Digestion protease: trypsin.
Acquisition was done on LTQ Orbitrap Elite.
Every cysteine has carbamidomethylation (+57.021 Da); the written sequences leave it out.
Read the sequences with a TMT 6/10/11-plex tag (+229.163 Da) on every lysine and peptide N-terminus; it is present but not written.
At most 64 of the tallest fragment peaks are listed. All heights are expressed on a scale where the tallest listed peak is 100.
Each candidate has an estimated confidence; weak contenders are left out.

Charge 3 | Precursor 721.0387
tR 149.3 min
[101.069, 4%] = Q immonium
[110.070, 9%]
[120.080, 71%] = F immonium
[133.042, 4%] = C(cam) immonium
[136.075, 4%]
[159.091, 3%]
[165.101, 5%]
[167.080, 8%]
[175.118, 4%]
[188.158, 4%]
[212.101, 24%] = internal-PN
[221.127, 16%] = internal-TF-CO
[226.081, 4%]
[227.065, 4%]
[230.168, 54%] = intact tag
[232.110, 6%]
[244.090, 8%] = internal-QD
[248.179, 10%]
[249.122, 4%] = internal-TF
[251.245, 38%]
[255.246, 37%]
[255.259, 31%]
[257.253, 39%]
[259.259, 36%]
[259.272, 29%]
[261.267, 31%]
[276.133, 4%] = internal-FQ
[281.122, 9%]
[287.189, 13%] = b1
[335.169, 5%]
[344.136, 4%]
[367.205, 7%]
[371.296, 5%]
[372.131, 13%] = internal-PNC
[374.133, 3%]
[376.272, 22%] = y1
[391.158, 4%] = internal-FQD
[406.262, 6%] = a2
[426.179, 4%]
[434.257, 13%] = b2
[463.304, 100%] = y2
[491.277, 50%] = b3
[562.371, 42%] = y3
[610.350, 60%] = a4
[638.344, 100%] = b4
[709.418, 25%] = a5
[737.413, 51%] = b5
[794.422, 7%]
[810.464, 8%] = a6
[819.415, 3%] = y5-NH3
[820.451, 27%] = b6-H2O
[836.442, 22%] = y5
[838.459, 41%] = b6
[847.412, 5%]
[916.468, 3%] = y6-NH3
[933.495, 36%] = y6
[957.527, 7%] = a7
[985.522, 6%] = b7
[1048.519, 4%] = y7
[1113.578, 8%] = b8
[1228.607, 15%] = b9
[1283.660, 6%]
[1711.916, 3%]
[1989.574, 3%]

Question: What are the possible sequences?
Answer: GFGFVTFQDPNCVSK, confident, 99%

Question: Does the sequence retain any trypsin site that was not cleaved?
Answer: No missed sites.

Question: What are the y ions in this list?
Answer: y1, y2, y3, y5, y6 and y7.

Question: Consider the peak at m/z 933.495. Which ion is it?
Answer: The peak at m/z 933.495 is y6: the last 6 residues (PNCVSK), charge 1+.